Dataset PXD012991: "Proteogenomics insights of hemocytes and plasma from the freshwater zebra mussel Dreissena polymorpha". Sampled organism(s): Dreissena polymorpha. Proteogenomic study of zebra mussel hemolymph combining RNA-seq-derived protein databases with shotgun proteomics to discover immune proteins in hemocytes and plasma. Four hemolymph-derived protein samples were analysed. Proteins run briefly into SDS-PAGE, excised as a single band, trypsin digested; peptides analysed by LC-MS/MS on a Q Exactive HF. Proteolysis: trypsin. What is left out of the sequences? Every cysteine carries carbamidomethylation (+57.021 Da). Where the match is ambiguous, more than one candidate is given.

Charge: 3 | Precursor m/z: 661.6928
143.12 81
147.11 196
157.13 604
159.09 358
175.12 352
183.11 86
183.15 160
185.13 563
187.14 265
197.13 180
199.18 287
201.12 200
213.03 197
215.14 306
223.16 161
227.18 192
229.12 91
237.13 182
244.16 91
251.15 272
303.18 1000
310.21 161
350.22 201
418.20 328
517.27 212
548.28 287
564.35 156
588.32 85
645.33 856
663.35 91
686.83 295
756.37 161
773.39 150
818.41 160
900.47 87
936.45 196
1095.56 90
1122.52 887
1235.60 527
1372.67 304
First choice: LAITLVHLGEYQGAVDGAR (firm, 99%)
Theoretical neutral mass: 1982.0585 Da
Precursor error: -1.0 ppm
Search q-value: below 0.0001
Observed mass: 1982.057 Da
Order taken from the database: L1-A2, I3-V6, G9-E10, G17-A18
Ion assignments: 157.13 is a(2)+, 175.12 is y(1)+, 185.13 is b(2)+, 187.14 is int IT-CO, 197.13 is int IT-H2O, 215.14 is int IT, 223.16 is int HL-CO, 237.13 is int VH, 251.15 is int HL, 303.18 is y(3)+, 350.22 is int LVH, 418.20 is y(4)+, 517.27 is y(5)+, 588.32 is y(6)+, 645.33 is y(7)+, 686.83 is y(13)++, 756.37 is y(8)-NH3+, 773.39 is y(8)+, 936.45 is y(9)+, 1122.52 is y(11)+, 1235.60 is y(12)+, 1372.67 is y(13)+